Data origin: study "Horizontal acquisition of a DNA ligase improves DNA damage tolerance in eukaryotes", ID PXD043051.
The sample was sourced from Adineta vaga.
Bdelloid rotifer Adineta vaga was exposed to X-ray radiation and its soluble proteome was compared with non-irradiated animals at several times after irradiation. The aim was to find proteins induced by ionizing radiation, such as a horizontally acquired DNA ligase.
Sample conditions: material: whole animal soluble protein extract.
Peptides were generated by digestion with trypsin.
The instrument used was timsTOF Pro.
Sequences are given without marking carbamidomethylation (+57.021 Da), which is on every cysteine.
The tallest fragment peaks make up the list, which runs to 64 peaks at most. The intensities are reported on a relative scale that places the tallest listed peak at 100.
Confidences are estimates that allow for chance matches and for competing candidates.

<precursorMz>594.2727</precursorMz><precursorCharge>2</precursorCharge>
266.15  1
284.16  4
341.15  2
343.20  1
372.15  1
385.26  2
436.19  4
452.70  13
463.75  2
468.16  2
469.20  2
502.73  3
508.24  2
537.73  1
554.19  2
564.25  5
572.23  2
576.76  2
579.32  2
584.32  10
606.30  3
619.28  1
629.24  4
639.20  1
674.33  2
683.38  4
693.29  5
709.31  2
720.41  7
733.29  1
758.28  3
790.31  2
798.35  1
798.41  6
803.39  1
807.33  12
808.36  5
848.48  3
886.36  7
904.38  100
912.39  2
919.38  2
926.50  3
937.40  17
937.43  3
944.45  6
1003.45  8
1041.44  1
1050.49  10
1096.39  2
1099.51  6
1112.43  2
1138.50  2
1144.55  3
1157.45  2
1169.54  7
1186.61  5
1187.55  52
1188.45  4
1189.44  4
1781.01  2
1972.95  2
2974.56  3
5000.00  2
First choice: SPVPNEQCEK [confident, 99%]
Mods: only the fixed ones | Chemical formula: C48H78N14O19S | Error: +1.7 ppm | Neutral mass: 1186.531 Da | Residues whose order the peaks leave open: S1-P2, E9-K10
Annotated peaks:
266.15  1 (b(3)-H2O+)
284.16  4 (b(3)+)
341.15  2 (PNE internal)
343.20  1 (unassigned)
372.15  1 (NEQ internal)
385.26  2 (unassigned)
436.19  4 (y(3)+)
452.70  13 (y(7)++)
463.75  2 (unassigned)
468.16  2 (unassigned)
469.20  2 (PNEQ internal)
502.73  3 (unassigned)
508.24  2 (unassigned)
537.73  1 (unassigned)
554.19  2 (unassigned)
564.25  5 (y(4)+)
572.23  2 (unassigned)
576.76  2 (unassigned)
579.32  2 (unassigned)
584.32  10 (unassigned)
606.30  3 (unassigned)
619.28  1 (unassigned)
629.24  4 (PNEQC internal)
639.20  1 (unassigned)
674.33  2 (unassigned)
683.38  4 (unassigned)
693.29  5 (y(5)+)
709.31  2 (unassigned)
720.41  7 (unassigned)
733.29  1 (unassigned)
758.28  3 (PNEQCE internal)
790.31  2 (y(6)-NH3+)
798.35  1 (unassigned)
798.41  6 (unassigned)
803.39  1 (unassigned)
807.33  12 (y(6)+)
808.36  5 (unassigned)
848.48  3 (unassigned)
886.36  7 (unassigned)
904.38  100 (y(7)+)
912.39  2 (b(8)+)
919.38  2 (unassigned)
926.50  3 (unassigned)
937.40  17 (unassigned)
937.43  3 (unassigned)
944.45  6 (unassigned)
1003.45  8 (y(8)+)
1041.44  1 (unassigned)
1050.49  10 (unassigned)
1096.39  2 (unassigned)
1099.51  6 (unassigned)
1112.43  2 (unassigned)
1138.50  2 (unassigned)
1144.55  3 (unassigned)
1157.45  2 (unassigned)
1169.54  7 (unassigned)
1186.61  5 (unassigned)
1187.55  52 (unassigned)
1188.45  4 (unassigned)
1189.44  4 (unassigned)
1781.01  2 (unassigned)
1972.95  2 (unassigned)
2974.56  3 (unassigned)
5000.00  2 (unassigned)